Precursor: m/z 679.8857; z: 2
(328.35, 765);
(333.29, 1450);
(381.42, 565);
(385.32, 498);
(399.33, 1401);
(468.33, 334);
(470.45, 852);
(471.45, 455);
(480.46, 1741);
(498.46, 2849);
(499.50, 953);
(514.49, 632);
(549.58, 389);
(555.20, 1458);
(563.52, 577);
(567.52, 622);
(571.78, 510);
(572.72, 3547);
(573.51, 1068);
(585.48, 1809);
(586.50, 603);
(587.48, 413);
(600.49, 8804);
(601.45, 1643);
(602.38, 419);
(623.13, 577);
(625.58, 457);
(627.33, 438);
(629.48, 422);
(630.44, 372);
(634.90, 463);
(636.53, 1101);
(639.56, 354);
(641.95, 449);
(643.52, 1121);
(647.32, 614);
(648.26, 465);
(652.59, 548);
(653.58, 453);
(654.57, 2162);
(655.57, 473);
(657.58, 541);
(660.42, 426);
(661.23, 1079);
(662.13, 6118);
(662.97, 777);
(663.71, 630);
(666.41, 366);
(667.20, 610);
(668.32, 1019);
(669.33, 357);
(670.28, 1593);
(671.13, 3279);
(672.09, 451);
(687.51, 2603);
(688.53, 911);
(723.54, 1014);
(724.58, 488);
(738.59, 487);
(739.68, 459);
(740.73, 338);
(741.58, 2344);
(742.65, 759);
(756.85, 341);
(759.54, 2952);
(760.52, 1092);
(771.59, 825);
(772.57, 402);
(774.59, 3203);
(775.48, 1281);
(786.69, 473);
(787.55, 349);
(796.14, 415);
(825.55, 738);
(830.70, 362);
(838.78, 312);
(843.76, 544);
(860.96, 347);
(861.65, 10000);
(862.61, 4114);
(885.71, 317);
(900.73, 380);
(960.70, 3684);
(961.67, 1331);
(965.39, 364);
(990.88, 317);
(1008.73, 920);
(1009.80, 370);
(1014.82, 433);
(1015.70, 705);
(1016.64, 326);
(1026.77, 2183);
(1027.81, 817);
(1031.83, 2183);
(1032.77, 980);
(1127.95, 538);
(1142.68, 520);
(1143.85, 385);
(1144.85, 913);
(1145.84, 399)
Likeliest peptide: TLLAVSSSPGITGR
Assignment confidence: confident, 99%
Formula: C58H103N17O20
Error: +0.2 ppm
Explained intensity: 63%
Bonds covered: 8 of 13
Residues the ladder does not order: T1-L2, P9-I11, T12-R14
Peaks accounted for: 328.35 (b(3)); 333.29 (y(3)); 381.42 (b(4)-18); 399.33 (b(4)); 470.45 (a(5)); 480.46 (b(5)-18); 498.46 (b(5)); 499.50 (b(5) M+1); 567.52 (b(6)-18); 572.72 (y(12)^2); 585.48 (b(6)); 586.50 (b(6) M+1); 600.49 (y(6)); 601.45 (y(6) M+1); 654.57 (b(7)-18); 655.57 (b(7)-18 M+1); 671.13 (precursor-18^2); 687.51 (y(7)); 688.53 (y(7) M+1); 741.58 (b(8)-18); 742.65 (b(8)-18 M+1); 759.54 (b(8)); 760.52 (b(8) M+1); 774.59 (y(8)); 775.48 (y(8) M+1); 861.65 (y(9)); 862.61 (y(9) M+1); 960.70 (y(10)); 961.67 (y(10) M+1); 1008.73 (b(11)-18); 1009.80 (b(11)-18 M+1); 1026.77 (b(11)); 1027.81 (b(11) M+1); 1144.85 (y(12)); 1145.84 (y(12) M+1)

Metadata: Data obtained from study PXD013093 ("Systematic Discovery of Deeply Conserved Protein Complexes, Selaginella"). Species of origin: Selaginella moellendorffii. Proteins were subjected to digestion with trypsin. Measurements were performed with Orbitrap Fusion Lumos as the instrument. MS2 resolution: low (0.5 m/z tolerance).